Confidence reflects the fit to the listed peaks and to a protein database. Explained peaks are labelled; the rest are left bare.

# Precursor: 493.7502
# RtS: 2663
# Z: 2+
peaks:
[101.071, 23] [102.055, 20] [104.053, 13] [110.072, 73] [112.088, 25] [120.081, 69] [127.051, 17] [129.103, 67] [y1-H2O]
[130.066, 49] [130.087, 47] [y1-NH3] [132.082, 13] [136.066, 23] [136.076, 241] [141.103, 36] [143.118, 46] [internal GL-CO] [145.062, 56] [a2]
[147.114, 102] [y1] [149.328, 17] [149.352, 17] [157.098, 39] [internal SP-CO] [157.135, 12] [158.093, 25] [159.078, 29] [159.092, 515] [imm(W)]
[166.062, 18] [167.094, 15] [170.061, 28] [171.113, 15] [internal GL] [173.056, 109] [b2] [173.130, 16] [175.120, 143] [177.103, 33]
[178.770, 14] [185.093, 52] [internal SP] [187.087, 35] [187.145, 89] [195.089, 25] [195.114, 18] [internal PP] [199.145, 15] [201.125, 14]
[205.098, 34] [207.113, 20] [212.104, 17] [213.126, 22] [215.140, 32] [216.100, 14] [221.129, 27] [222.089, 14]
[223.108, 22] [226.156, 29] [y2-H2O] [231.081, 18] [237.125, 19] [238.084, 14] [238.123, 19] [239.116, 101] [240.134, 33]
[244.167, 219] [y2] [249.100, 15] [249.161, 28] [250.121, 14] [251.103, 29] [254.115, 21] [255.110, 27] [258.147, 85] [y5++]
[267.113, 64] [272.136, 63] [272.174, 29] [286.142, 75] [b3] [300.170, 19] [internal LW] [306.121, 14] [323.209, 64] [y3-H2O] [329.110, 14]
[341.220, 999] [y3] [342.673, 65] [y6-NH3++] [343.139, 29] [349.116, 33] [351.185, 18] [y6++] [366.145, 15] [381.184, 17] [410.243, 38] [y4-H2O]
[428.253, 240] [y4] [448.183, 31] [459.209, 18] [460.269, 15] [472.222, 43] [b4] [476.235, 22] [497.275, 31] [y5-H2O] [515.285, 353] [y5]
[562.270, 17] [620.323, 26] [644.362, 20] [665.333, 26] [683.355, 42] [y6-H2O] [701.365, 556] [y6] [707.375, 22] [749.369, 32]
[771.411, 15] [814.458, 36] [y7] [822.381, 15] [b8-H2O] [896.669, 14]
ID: N[+0.9840]GLWSSPPK
Match probability: 0.99
Theoretical neutral mass: 985.4869 Da
Error: -1.1 ppm
Protein match: Complement factor H isoform X1 (CFH, A0A6P9ETT6)
Residues: 874-882
Taxon: Zalophus californianus

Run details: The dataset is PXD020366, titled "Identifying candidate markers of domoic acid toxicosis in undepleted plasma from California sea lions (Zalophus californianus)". Organism(s): Zalophus californianus. Sample details: material: plasma, undepleted. Proteolytic enzyme: trypsin. Data acquired on Orbitrap Fusion Lumos.